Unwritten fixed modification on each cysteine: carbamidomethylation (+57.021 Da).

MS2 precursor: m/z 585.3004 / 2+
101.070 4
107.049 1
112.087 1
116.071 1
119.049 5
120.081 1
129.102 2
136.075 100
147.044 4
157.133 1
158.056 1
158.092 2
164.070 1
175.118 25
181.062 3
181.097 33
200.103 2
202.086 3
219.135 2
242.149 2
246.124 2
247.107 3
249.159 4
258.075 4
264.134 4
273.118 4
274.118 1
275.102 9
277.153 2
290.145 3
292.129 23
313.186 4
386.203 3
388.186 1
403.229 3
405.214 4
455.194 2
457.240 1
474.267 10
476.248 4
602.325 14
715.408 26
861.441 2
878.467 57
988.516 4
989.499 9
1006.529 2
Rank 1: YQYLQAIDR (prob. 65%); else YQYIQAIDR (prob. 30%)
The sequence fits with Ile and with Leu.
Peak assignments, taking the likeliest candidate:
101.070 4 Imm-Q
107.049 1 n/a
112.087 1 Imm-R-NH3
116.071 1 n/a
119.049 5 n/a
120.081 1 n/a
129.102 2 n/a
136.075 100 Imm-Y
147.044 4 n/a
157.133 1 n/a
158.056 1 n/a
158.092 2 y1-NH3
164.070 1 n/a
175.118 25 y1
181.062 3 n/a
181.097 33 n/a
200.103 2 int. QA
202.086 3 n/a
219.135 2 n/a
242.149 2 int. LQ
246.124 2 n/a
247.107 3 n/a
249.159 4 int. YL-CO
258.075 4 n/a
264.134 4 a2
273.118 4 y2-NH3
274.118 1 b2-H2O
275.102 9 b2-NH3
277.153 2 int. YL
290.145 3 y2
292.129 23 b2
313.186 4 int. LQA
386.203 3 y3-NH3
388.186 1 n/a
403.229 3 y3
405.214 4 int. QYL
455.194 2 b3
457.240 1 y4-NH3
474.267 10 y4
476.248 4 int. YLQA
602.325 14 y5
715.408 26 y6
861.441 2 y7-NH3
878.467 57 y7
988.516 4 y8-H2O
989.499 9 y8-NH3
1006.529 2 y8

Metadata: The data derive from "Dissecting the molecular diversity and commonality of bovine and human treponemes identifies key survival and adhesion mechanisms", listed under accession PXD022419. Proteolysis: trypsin. Data were collected on Q Exactive.